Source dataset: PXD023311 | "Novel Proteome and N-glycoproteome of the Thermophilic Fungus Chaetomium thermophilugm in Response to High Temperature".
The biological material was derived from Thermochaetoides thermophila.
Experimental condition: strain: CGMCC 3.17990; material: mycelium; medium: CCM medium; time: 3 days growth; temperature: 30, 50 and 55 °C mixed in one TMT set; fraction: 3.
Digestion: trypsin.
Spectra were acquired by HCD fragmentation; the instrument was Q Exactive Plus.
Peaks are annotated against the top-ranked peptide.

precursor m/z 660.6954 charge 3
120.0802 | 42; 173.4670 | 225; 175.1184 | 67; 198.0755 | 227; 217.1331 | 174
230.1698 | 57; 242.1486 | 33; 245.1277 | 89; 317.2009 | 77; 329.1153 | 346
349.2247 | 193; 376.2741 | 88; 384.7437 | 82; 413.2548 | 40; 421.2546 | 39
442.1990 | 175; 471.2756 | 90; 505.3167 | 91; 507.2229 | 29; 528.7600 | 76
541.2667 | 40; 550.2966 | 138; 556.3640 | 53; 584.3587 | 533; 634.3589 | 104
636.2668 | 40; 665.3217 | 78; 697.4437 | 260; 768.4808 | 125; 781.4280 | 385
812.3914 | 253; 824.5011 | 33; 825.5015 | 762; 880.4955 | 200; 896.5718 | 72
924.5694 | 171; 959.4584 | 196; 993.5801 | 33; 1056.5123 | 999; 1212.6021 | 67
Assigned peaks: y1 (175.1184), y3 (421.2546), y4 (550.2966), y5 (665.3217), y6 (812.3914), y7 (959.4584), y8 (1056.5123), y8^2+ (528.7600), y10 (1212.6021), b1 (317.2009), b3 (471.2756), b4 (584.3587), b5 (697.4437), b6 (768.4808), b7 (825.5015), b8 (924.5694), a4 (556.3640), a8 (896.5718), int(PF-CO) (217.1331), int(LAG) (242.1486), int(PF) (245.1277), int(PFFN(+0.98)) (507.2229), int(PFFN(+0.98)E) (636.2668), F immonium (120.0802), tag ion (230.1698)
Candidates:
#1 (+229.16)-SPGILAGVPFFN(+0.98)EVFR - 99%
Mods: a TMT 6/10/11-plex tag on the N-terminus and deamidation on N12
Molecular formula: C92[13C]4H143N20[15N]O24
Precursor mass error: -3.8 ppm
Backbone bonds with an ion: 13 of 15
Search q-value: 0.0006
Source protein: Nicotinate-nucleotide pyrophosphorylase [carboxylating] (CTHT_0014810, G0S1U1)
Protein positions: 942-957
Species: Chaetomium thermophilum
Neutral mass: 1979.064 Da